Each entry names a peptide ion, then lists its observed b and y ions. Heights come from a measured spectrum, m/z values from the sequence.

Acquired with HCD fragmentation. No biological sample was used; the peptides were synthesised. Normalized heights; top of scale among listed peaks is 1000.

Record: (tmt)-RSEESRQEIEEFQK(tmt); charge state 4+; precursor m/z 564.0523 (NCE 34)
193.639/20(b1(2+)) 252.671/30(y2(2+)) 301.677/70(b3(2+)) 325.512/10(b6(3+)) 326.205/110(y3(2+)) 366.198/60(b4(2+)) 376.276/930(y1) 411.212/380(b8(3+))
448.907/90(b9(3+)) 479.263/30(y9(3+)) 487.764/30(b6(2+)) 491.921/500(b10(3+)) 504.334/850(y2) 534.936/990(b11(3+)) 551.794/20(b7(2+)) 583.958/290(b12(3+))
594.302/20(y12(3+)) 616.315/130(b8(2+)) 626.645/150(b13(3+)) 651.403/400(y3) 672.857/70(b9(2+)) 731.389/20(b4) 737.378/340(b10(2+)) 761.907/80(y10(2+))
780.445/160(y4) 801.900/1000(b11(2+)) 875.434/250(b12(2+)) 909.488/60(y5) 939.463/30(b13(2+)) 1022.572/20(y6)

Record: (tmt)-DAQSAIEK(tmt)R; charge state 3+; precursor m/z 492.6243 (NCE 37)
175.119/460(y1) 266.692/720(y2(2+)) 345.197/250(b1) 387.755/30(y4(2+)) 416.234/210(b2) 423.274/60(y5(2+)) 466.790/70(y6(2+)) 530.819/100(y7(2+))
532.377/100(y2) 544.293/380(b3) 566.338/1000(y8(2+)) 631.325/480(b4) 651.377/520(b8(2+)) 702.362/740(b5) 774.503/40(y4) 815.446/240(b6)
845.541/60(y5) 932.573/110(y6) 944.489/360(b7)

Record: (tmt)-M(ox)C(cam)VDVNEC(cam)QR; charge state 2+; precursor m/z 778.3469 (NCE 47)
175.119/750(y1) 303.178/180(y2) 377.206/60(b1) 403.185/20(y6(2+)) 463.208/450(y3) 537.236/60(b2) 592.251/100(y4) 706.294/130(y5)
751.332/110(b4) 805.362/1000(y6) 850.400/20(b5) 920.389/150(y7) 1019.457/300(y8) 1179.488/100(y9)

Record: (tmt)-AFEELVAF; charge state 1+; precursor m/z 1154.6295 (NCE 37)
301.207/230(b1) 448.276/160(b2) 577.318/410(b3) 706.361/1000(b4) 819.445/440(b5) 918.513/120(b6) 989.551/30(b7)

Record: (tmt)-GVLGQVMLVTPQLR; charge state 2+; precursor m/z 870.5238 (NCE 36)
175.119/470(y1) 287.192/510(b1) 288.203/90(y2) 386.260/1000(b2) 416.262/20(y3) 499.344/570(b3) 513.314/410(y4) 556.366/270(b4)
614.362/290(y5) 684.424/630(b5) 713.430/170(y6) 783.493/520(b6) 826.515/180(y7) 914.533/450(b7) 957.555/310(y8) 1027.617/330(b8)
1056.623/210(y9) 1126.686/240(b9) 1184.682/110(y10) 1227.733/170(b10) 1241.703/370(y11) 1354.787/230(y12) 1453.856/50(y13) 1565.929/20(b13)

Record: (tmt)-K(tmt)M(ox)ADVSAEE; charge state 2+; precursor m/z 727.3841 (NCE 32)
148.060/82(y1) 277.103/82(y2) 348.140/41(y3) 435.172/31(y4) 460.767/1000(b4(2+)) 510.302/299(b5(2+)) 534.241/10(y5) 553.818/536(b6(2+))
587.428/93(b1) 589.336/433(b7(2+)) 653.857/639(b8(2+)) 920.528/52(b4) 1019.596/31(b5) 1106.628/31(b6) 1177.665/21(b7)

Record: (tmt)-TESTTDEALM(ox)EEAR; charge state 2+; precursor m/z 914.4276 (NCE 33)
175.119/500(y1) 246.156/833(y2) 331.218/333(b1) 375.199/333(y3) 460.260/500(b2) 547.292/167(b3) 648.340/167(b4) 864.415/1000(b6)
964.440/167(y8) 993.457/333(b7) 1064.495/333(b8) 1177.579/167(b9)

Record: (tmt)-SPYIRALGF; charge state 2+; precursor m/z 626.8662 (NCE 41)
166.086/160(y1) 223.108/150(y2) 317.202/480(b1) 414.255/30(b2) 423.755/290(b5(2+)) 459.274/70(b6(2+)) 515.816/50(b7(2+)) 544.327/70(b8(2+))
563.330/110(y5) 577.318/1000(b3) 676.414/110(y6) 690.402/340(b4) 839.477/120(y7) 846.503/30(b5) 936.530/880(y8)

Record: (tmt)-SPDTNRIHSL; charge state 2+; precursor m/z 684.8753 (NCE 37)
110.071/420(imm H) 219.134/60(y2) 317.202/1000(b1) 356.193/350(y3) 450.740/570(b6(2+)) 507.283/70(b7(2+)) 529.282/870(b3) 575.812/260(b8(2+))
619.328/260(b9(2+)) 625.378/80(y5) 630.330/110(b4) 739.421/60(y6) 744.373/110(b5) 840.469/990(y7) 1052.548/910(y9)

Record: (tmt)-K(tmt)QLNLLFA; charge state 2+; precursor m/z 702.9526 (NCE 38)
237.123/80(y2) 471.810/1000(b4(2+)) 528.352/800(b5(2+)) 584.895/390(b6(2+)) 587.428/30(b1) 658.429/50(b7(2+)) 715.487/20(b2) 828.571/10(b3)
942.614/60(b4) 1055.698/30(b5) 1168.782/10(b6)

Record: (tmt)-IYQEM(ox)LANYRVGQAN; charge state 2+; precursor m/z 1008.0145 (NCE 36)
133.061/40(y1) 204.098/50(y2) 332.156/10(y3) 343.254/1000(b1) 389.178/10(y4) 506.318/400(b2) 634.376/290(b3) 644.347/50(y6)
763.419/300(b4) 807.411/50(y7) 906.469/20(b13(2+)) 921.454/60(y8) 941.988/10(b14(2+)) 992.491/120(y9) 1023.538/30(b6) 1094.575/20(b7)
1105.575/70(y10) 1208.618/20(b8) 1252.610/10(y11)

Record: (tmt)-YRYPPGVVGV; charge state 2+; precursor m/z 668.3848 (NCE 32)
118.086/50(y1) 175.108/240(y2) 274.176/170(y3) 373.245/30(y4) 393.234/30(b1) 453.755/70(b5(2+)) 482.266/190(b6(2+)) 527.319/60(y6)
531.800/840(b7(2+)) 549.335/130(b2) 581.335/1000(b8(2+)) 609.845/530(b9(2+)) 624.372/290(y7) 712.398/130(b3) 787.435/30(y8) 809.451/20(b4)
943.536/40(y9) 963.525/90(b6) 1062.593/350(b7) 1161.662/80(b8) 1218.683/30(b9)

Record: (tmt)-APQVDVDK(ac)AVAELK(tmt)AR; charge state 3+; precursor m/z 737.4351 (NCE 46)
175.119/420(y1) 246.156/100(y2) 301.207/1000(b1) 302.211/140(y3(2+)) 358.753/70(y4(2+)) 398.260/50(b2) 458.793/40(y6(2+)) 508.327/50(y7(2+))
526.319/480(b3) 543.845/30(y8(2+)) 603.414/50(y3) 625.387/120(b4) 628.898/100(y9(2+)) 686.411/30(y10(2+)) 716.498/240(y4) 740.414/520(b5)
839.482/60(b6) 845.541/80(y5) 916.578/310(y6) 954.509/270(b7) 1015.646/190(y7) 1086.683/220(y8) 1124.615/70(b8) 1256.789/140(y9)
1371.816/70(y10)